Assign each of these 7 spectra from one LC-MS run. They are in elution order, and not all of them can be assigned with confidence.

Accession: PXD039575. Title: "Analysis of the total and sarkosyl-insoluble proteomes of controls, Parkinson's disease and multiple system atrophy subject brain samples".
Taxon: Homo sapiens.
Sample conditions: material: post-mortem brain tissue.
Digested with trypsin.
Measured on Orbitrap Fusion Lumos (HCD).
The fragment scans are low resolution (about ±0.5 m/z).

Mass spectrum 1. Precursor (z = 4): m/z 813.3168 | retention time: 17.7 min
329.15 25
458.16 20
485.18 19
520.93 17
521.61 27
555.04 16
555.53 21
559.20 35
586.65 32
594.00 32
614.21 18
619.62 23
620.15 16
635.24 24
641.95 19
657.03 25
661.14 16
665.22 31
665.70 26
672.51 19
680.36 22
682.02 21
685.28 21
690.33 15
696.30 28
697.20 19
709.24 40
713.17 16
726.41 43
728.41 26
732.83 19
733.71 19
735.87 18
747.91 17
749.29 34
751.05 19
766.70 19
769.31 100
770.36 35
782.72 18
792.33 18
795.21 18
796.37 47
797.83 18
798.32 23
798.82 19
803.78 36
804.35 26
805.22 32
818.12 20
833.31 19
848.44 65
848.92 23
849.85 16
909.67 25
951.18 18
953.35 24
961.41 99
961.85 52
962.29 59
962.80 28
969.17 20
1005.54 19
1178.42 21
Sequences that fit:
  C[Propionamide]SC[Carbamidomethyl]HGHSEAC[Carbamidomethyl]EPETGAC[Carbamidomethyl]QGC[Carbamidomethyl]QHHTEGPR - likely, 65%
Measured neutral mass: 3249.238 Da
Explained peaks:
m/z 329.15: y3+
m/z 458.16: y4+
m/z 559.20: y5+
m/z 696.30: y6+
m/z 833.31: y7+
m/z 961.41: y8+
m/z 1178.42: y10+
m/z 769.31: y13++
m/z 797.83: y14++
m/z 848.44: y15++
m/z 961.85: y17++
m/z 485.18: b8++
m/z 520.93: b9++
m/z 665.22: b11++

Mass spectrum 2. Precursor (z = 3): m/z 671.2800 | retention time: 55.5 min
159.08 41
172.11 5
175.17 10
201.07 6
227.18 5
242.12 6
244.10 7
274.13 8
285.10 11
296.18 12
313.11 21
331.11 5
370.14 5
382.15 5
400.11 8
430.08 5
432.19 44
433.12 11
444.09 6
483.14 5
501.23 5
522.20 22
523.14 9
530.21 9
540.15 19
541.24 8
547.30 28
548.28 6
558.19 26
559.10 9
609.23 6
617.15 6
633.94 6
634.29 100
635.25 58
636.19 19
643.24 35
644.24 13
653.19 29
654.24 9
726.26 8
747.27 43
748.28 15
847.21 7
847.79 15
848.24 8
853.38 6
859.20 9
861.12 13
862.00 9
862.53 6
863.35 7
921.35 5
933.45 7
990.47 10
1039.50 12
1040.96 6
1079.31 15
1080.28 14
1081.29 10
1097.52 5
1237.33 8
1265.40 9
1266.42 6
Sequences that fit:
  NGFDQC[Carbamidomethyl]DYGWLSDASVR with a sodium ion in place of a proton (+21.982 Da) (unlocalised) - probable, 90%
Measured neutral mass: 2010.818 Da
Explained peaks:
m/z 175.17: y1+
m/z 274.13: y2+
m/z 432.19: y4+
m/z 547.30: y5+
m/z 634.29: y6+
m/z 747.27: y7+
m/z 933.45: y8+
m/z 990.47: y9+
m/z 726.26: y12++
m/z 847.79: y14++
m/z 921.35: y15++
m/z 172.11: b2+
m/z 859.20: b7+
m/z 1079.31: b9+
m/z 540.15: b9++
m/z 1265.40: b10+
m/z 530.21: y5-NH3+
m/z 159.08: imm(W)
m/z 433.12: y4+ iso1
m/z 548.28: y5+ iso1
m/z 748.28: y7+ iso1
m/z 1266.42: b10+ iso1

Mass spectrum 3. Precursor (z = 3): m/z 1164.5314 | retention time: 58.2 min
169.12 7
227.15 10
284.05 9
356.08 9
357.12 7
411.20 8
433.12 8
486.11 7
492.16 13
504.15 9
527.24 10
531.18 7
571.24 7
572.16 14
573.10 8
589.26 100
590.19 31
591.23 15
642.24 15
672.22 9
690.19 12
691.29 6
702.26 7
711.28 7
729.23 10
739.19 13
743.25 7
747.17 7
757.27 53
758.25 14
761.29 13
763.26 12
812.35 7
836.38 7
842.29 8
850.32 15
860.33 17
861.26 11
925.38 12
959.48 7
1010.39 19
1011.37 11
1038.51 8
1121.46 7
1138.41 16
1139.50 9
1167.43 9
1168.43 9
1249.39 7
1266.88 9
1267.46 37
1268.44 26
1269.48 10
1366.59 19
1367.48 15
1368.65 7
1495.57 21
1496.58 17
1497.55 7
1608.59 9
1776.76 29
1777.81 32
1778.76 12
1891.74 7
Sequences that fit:
  VSGISMDVAVPEETGQDPALEVEQC[Carbamidomethyl]SC[Propionamide]PPGYR - probable, 90%
Modifications: carbamidomethylation on C25 and propionamide on C27
Backbone bonds with an ion: 15 of 31
Measured neutral mass: 3490.572 Da
Explained peaks:
m/z 492.16: y4+
m/z 589.26: y5+
m/z 763.26: y6+
m/z 850.32: y7+
m/z 1010.39: y8+
m/z 1138.41: y9+
m/z 1267.46: y10+
m/z 1366.59: y11+
m/z 1495.57: y12+
m/z 1608.59: y13+
m/z 1776.76: y15+
m/z 1891.74: y16+
m/z 1266.88: y22++
m/z 690.19: b7+
m/z 860.33: b9+
m/z 959.48: b10+
m/z 571.24: y5-H2O+
m/z 572.16: y5-NH3+
m/z 1121.46: y9-NH3+
m/z 1249.39: y10-H2O+
m/z 169.12: b2-H2O+
m/z 672.22: b7-H2O+
m/z 842.29: b9-H2O+
m/z 1038.51: b11-H2O+
m/z 1167.43: b12-H2O+
m/z 761.29: a8+
m/z 1168.43: b23-H2O++ or b12-NH3+
m/z 590.19: y5+ iso1
m/z 691.29: b7+ iso1
m/z 861.26: b9+ iso1
m/z 1011.37: y8+ iso1
m/z 1139.50: y9+ iso1
m/z 1268.44: y10+ iso1
m/z 1367.48: y11+ iso1
m/z 1496.58: y12+ iso1
m/z 1777.81: y15+ iso1

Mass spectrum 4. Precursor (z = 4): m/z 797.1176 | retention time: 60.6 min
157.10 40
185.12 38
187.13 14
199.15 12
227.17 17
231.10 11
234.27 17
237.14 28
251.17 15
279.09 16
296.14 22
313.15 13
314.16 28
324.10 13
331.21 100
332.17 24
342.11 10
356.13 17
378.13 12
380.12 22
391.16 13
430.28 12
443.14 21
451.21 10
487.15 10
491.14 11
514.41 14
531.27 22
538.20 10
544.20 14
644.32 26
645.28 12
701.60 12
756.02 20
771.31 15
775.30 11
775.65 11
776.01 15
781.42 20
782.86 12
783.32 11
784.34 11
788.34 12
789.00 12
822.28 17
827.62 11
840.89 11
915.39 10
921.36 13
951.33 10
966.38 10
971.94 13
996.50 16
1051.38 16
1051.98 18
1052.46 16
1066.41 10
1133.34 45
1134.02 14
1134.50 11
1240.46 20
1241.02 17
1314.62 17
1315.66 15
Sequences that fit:
  SPQ[Deamidated]ETYDVYC[Carbamidomethyl]YVDHLDGDVFHLTVPSK - confident, 98%
Modifications: deamidation on Q3 and carbamidomethylation on C10
Backbone bonds with an ion: 16 of 26
Measured neutral mass: 3184.441 Da
Explained peaks:
m/z 331.21: y3+
m/z 430.28: y4+
m/z 531.27: y5+
m/z 644.32: y6+
m/z 781.42: y7+
m/z 391.16: y7++
m/z 514.41: y9++
m/z 1314.62: y12+
m/z 782.86: y14++
m/z 840.89: y15++
m/z 971.94: y17++
m/z 1051.98: y18++
m/z 701.60: y18+++
m/z 1133.34: y19++
m/z 789.00: y20+++
m/z 915.39: y23+++
m/z 185.12: b2+
m/z 443.14: b4+
m/z 544.20: b5+
m/z 822.28: b7+
m/z 921.36: b8+
m/z 313.15: y3-H2O+
m/z 296.14: b3-H2O+
m/z 1066.41: b9-H2O+
m/z 157.10: a2+
m/z 314.16: b3+ or y3-NH3+
m/z 645.28: y6+ iso1
m/z 1315.66: y12+ iso1

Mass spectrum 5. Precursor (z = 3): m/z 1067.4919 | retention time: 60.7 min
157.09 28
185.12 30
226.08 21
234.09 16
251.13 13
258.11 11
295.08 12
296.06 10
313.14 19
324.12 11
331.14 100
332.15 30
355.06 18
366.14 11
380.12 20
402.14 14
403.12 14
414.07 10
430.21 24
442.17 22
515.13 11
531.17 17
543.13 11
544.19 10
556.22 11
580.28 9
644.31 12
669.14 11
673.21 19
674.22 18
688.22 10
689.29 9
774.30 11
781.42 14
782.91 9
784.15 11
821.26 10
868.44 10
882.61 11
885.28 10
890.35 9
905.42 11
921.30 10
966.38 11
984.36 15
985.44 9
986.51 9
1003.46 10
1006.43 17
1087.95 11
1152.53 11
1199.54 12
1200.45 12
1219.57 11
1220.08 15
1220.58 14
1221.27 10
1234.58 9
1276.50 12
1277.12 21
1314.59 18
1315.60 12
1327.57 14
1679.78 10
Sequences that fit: no confident match
Measured neutral mass: 3199.454 Da

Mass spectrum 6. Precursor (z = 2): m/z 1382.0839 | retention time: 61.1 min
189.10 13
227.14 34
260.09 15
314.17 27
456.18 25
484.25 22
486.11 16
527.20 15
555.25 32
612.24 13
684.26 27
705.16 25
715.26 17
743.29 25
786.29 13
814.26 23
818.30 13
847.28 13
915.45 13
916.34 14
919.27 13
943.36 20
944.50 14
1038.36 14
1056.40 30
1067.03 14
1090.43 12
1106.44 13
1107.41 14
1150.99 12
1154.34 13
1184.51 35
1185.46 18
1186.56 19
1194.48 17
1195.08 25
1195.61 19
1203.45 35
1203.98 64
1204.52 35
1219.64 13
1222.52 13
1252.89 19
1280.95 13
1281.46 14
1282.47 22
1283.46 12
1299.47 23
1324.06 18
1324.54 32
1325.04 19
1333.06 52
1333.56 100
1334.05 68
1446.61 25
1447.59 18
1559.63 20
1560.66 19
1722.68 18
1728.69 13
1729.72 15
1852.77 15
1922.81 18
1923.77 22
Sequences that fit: unidentified
Measured neutral mass: 2762.153 Da

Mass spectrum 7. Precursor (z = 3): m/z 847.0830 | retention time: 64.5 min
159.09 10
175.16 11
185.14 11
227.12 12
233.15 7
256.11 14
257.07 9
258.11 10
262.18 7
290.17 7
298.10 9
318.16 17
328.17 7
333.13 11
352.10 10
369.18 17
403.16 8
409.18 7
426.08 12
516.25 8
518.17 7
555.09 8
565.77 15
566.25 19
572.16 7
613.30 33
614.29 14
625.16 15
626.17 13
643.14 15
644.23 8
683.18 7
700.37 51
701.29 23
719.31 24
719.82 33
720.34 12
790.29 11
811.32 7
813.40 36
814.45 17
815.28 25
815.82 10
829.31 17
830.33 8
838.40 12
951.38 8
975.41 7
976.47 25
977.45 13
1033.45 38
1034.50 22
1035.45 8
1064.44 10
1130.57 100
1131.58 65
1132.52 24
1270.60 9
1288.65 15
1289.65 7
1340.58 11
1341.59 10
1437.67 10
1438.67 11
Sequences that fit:
  EGEQQAWFGFAGTPGYLSPEVLR - confident, 99%
Modifications: none
Backbone bonds with an ion: 11 of 22
Measured neutral mass: 2538.227 Da
Explained peaks:
m/z 175.16: y1+
m/z 516.25: y4+
m/z 613.30: y5+
m/z 700.37: y6+
m/z 813.40: y7+
m/z 976.47: y8+
m/z 1130.57: y10+
m/z 565.77: y10++
m/z 1288.65: y12+
m/z 572.16: b5+
m/z 643.14: b6+
m/z 829.31: b7+
m/z 369.18: y3-H2O+
m/z 1270.60: y12-H2O+
m/z 975.41: y18-H2O++
m/z 298.10: b3-H2O+
m/z 426.08: b4-H2O+
m/z 555.09: b5-NH3+
m/z 625.16: b6-H2O+
m/z 811.32: b7-H2O+
m/z 1033.45: y9+ or b9+
m/z 159.09: imm(W)
m/z 614.29: y5+ iso1
m/z 644.23: b6+ iso1
m/z 701.29: y6+ iso1
m/z 814.45: y7+ iso1
m/z 830.33: b7+ iso1
m/z 977.45: y8+ iso1
m/z 1131.58: y10+ iso1
m/z 1289.65: y12+ iso1